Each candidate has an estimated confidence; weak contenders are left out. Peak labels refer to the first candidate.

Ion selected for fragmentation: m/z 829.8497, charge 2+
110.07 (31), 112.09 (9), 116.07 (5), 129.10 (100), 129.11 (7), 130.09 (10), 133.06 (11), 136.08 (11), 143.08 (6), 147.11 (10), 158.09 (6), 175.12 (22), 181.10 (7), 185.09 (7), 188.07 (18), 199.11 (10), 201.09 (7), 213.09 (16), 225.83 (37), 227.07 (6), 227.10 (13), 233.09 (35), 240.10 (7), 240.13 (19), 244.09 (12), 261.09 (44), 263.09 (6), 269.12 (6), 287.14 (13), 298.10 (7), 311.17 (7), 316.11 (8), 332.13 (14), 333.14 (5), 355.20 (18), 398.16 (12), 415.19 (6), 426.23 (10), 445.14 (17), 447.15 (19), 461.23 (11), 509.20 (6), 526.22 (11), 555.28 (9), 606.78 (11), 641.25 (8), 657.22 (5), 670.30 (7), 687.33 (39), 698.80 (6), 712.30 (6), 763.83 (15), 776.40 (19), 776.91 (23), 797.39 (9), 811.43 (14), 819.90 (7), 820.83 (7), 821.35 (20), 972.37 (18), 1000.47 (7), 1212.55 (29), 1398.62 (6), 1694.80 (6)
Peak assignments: 133.06 = y1; 333.14 = y3; 461.23 = y4; 687.33 = y6; 1000.47 = y9; 1212.55 = y11; 606.78 = y11²⁺; 1398.62 = y13; 261.09 = b2; 332.13 = b3; 447.15 = b4; 972.37 = b9; 763.83 = b14²⁺; 244.09 = y2-H2O; 316.11 = y3-NH3; 670.30 = y6-NH3; 233.09 = a2; 355.20 = internal PEK; 398.16 = internal PDGQ; 426.23 = internal PEKA; 526.22 = internal PDGQQ; 555.28 = internal PEKAE
Putative peptide: MEADPDGQQPEKAEN
Match confidence: firm, 99%
Molecular formula: C66H103N19O29S
Theoretical neutral mass: 1657.6890 Da
Explained intensity: 39%
Bond coverage: 8 of 14
Source protein: SWI/SNF complex subunit SMARCC1 (SMARCC1, Q92922)
Protein positions: 781-795
Residues the ladder does not order: M1-E2, P5-D6, G7-Q9, P10-E11, A13-E14

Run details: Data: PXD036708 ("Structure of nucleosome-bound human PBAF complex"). Sample: Homo sapiens. Experimental condition: strain: Expi293F; material: purified recombinant PBAF complex bound to acetylated nucleosome; treatment: DSS cross-linking with ADP-BeF3. The protein sample was treated with trypsin for digestion. Fragmentation by HCD; spectra measured on Q Exactive.